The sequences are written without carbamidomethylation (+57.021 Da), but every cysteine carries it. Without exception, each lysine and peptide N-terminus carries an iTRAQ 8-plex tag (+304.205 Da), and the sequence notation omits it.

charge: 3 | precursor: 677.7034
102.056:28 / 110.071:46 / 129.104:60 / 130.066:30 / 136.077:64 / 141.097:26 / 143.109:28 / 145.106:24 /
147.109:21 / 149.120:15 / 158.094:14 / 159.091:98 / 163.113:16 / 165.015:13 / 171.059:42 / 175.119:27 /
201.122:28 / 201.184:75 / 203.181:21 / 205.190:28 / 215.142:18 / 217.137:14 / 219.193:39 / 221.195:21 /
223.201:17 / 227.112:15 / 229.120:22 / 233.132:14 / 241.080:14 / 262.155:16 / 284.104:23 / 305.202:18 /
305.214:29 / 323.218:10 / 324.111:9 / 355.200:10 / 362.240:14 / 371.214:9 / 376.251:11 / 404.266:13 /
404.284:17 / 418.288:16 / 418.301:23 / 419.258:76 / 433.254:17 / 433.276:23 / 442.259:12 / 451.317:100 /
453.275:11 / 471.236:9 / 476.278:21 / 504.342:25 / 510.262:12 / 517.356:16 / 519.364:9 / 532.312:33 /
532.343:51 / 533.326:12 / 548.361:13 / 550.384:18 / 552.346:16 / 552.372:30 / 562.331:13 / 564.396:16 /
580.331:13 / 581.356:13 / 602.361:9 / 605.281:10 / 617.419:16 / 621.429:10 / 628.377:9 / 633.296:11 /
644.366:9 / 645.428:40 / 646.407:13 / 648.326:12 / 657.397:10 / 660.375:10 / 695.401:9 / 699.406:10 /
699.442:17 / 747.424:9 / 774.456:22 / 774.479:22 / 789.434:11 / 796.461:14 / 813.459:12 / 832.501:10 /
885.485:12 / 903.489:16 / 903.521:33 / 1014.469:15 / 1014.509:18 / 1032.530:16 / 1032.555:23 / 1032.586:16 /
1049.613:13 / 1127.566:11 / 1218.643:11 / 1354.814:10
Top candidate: NLLEEEWNFTK
Estimated confidence: firm, 99%
PTMs: only the fixed ones | Elemental formula: C79[13C]14H143N21[15N]2O27 | Calculated mass: 2030.0934 Da | Bonds covered: 10 of 10 | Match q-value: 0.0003 | Protein: Protein kinase domain-containing protein (MAP3K4, A0ABI7ZLP0) | Protein positions: 720-730 | Precursor neutral mass: 2030.088 Da | Stretches of unproven order: none
Marked peaks: 451.32 y1 +K; 552.37 y2 +T; 699.44 y3 +F; 419.26 b1 +N; 532.34 b2 +L; 645.43 b3 +L; 774.46 b4 +E; 903.52 b5 +E; 1032.56 b6 +E; 1218.64 b7 +W; 796.46 y4-NH3; 885.49 b5-H2O; 504.34 a2; 617.42 a3; 102.06 imm E; 159.09 imm W; 305.21 cleaved tag

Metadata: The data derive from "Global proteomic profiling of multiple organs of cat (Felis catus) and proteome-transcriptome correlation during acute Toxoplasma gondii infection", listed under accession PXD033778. Organism of origin: Felis catus. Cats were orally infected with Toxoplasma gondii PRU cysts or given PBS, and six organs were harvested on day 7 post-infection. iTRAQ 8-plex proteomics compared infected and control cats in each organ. Recorded for this sample: time: 7 days post-infection. Peptides were generated by digestion with trypsin. Tandem mass spectra were obtained on TripleTOF 5600.